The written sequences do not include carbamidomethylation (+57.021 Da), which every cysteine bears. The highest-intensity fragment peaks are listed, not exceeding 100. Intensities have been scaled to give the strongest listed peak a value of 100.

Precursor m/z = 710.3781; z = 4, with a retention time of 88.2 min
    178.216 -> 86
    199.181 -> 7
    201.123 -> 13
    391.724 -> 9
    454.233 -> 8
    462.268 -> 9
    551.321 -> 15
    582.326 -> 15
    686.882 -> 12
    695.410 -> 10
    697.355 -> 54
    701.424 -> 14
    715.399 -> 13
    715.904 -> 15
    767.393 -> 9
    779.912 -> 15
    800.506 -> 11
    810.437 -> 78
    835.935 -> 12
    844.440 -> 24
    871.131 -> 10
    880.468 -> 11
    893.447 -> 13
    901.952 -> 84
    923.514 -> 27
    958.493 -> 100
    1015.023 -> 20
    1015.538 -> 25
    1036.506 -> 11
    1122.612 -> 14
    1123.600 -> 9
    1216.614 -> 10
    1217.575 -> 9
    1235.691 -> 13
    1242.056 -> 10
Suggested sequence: DLKPENILLDEEGHIK[GG]LTDFGLSK [fair]; else DLKPENILLDEEGHIK[GG]ITDFGLSK [speculative]
These differ only by I and L, which have the same mass.
What each peak is under the best match: a2 at 201.123, PENI internal at 454.233, b8 2+ at 462.268, y5 at 551.321, y11 2+ at 686.882, b6 at 697.355, y12 2+ at 715.399, y12 2+ 13C at 715.904, y7 at 767.393, y13 2+ at 779.912, b7 at 810.437, y14-NH3 2+ at 835.935, y14 2+ at 844.440, y8 at 880.468, y15-NH3 2+ at 893.447, y15 2+ at 901.952, b8 at 923.514, y16 2+ at 958.493, y17 2+ at 1015.023, y9 at 1122.612, y10 at 1235.691

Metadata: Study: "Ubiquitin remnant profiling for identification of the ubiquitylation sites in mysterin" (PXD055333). The sample was taken from Homo sapiens. Sample details: strain: HEK293T; material: cells; extract: K-ε-GG ubiquitin remnant peptide enrichment. The digesting enzyme was trypsin. The spectra come from Orbitrap Fusion Lumos, and fragmentation was by HCD.